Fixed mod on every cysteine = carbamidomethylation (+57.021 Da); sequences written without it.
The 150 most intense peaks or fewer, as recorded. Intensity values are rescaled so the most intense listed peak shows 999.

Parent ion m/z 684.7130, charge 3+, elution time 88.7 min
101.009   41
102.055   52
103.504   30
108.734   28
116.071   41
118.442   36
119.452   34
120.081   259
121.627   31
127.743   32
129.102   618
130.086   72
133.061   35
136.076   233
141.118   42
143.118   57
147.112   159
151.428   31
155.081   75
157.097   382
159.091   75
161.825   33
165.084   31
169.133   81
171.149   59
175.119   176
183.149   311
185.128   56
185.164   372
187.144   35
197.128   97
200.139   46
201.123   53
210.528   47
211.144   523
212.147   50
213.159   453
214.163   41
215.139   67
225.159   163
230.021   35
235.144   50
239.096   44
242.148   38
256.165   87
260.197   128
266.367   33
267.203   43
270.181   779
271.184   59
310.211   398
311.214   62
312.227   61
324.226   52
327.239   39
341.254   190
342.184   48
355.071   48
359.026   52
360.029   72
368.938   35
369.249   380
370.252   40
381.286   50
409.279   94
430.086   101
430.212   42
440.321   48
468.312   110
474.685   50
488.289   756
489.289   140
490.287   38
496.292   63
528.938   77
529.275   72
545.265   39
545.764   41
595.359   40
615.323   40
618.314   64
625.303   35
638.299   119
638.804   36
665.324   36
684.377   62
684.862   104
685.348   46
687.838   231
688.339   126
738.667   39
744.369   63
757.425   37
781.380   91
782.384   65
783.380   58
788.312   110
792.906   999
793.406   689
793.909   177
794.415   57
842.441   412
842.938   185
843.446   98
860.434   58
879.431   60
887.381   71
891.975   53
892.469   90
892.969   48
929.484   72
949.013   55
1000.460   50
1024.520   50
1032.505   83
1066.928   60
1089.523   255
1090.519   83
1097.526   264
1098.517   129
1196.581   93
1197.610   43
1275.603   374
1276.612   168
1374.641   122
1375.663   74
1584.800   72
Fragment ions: 147.112: y1 | 260.197: y2 | 488.289: y4 | 1032.505: y9 | 1089.523: y10 | 545.265: y10++ | 1275.603: y11 | 638.299: y11++ | 687.838: y12++ | 1584.800: y14 | 792.906: y14++ | 842.441: y15++ | 891.975: y16++ | 157.097: b2 | 270.181: b3 | 369.249: b4 | 130.086: y1-NH3 | 129.102: a2 | 341.254: a4 | 169.133: VP-CO internal | 183.149: PI-CO internal | 185.164: VL-CO internal | 197.128: VP internal | 211.144: PI internal | 213.159: VL internal | 310.211: VPI internal | 312.227: VLV internal | 342.184: PML internal | 409.279: LVVP internal | 496.292: PIVW internal | 102.055: immonium E | 159.091: immonium W | 212.147: PI internal isotope | 214.163: VL internal isotope | 271.184: b3 isotope | 311.214: VPI internal isotope | 370.252: b4 isotope | 489.289: y4 isotope | 545.764: y10++ isotope | 638.804: y11++ isotope | 688.339: y12++ isotope | 793.406: y14++ isotope | 793.909: y14++ 2nd isotope | 794.415: y14++ 3rd isotope | 842.938: y15++ isotope | 843.446: y15++ 2nd isotope | 892.469: y16++ isotope | 892.969: y16++ 2nd isotope | 1090.519: y10 isotope | 1276.612: y11 isotope
Candidates:
  GVLVVPIVWGGDKEDPMLK (prob. 99%)
Modified residues: none; Molecular formula: C95H154N22O26S; Calculated monoisotopic mass: 2051.1125 Da; Mass error: +2.3 ppm; Neutral mass: 2051.117 Da

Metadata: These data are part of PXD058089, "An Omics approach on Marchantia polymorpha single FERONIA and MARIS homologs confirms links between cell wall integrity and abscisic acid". The specimen is from Marchantia polymorpha. Sample conditions: run type: fraction series; material: thallus with rhizoids; pooled conditions: Tak-1, Tak-2, Mpfer-1, Mpmri-1; extract: strong cation exchange fractionation; fraction: SCX fraction 8. Enzyme used for proteolysis: trypsin. Setup: Q Exactive Plus, HCD.